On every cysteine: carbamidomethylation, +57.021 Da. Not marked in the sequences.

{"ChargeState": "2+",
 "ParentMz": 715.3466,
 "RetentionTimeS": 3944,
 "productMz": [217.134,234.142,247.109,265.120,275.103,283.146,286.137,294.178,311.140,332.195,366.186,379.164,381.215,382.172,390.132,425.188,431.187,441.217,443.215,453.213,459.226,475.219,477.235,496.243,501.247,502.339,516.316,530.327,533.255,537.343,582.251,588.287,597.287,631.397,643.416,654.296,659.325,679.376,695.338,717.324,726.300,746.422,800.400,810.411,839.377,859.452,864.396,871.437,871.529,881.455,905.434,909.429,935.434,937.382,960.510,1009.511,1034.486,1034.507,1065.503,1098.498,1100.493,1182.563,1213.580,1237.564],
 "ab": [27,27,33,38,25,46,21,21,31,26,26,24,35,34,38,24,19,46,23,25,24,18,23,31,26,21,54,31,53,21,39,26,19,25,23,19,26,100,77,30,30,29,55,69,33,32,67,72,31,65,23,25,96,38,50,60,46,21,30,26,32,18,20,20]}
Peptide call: LAFYAFEFM(ox)FK (90%)
Molecular formula: C73H96N12O16S
Calculated mass: 1428.6788 Da
Precursor error: -0.1 ppm
Matched intensity: 20%
Backbone bonds with an ion: 7 of 10
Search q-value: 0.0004
Ions assigned: y2 = 294.178, b3 = 332.195, y3 = 441.217, y4 = 588.287, y5 = 717.324, y6-CH4SO = 800.400, y6 = 864.396, y7-CH4SO = 871.437, y7 = 935.434, y8 = 1098.498

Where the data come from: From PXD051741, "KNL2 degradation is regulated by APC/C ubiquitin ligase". Organism: Arabidopsis thaliana. The sample: extract: IgG bead affinity purification, in-gel tryptic digest. Peptides were generated by digestion with trypsin. Spectrometer: maXis.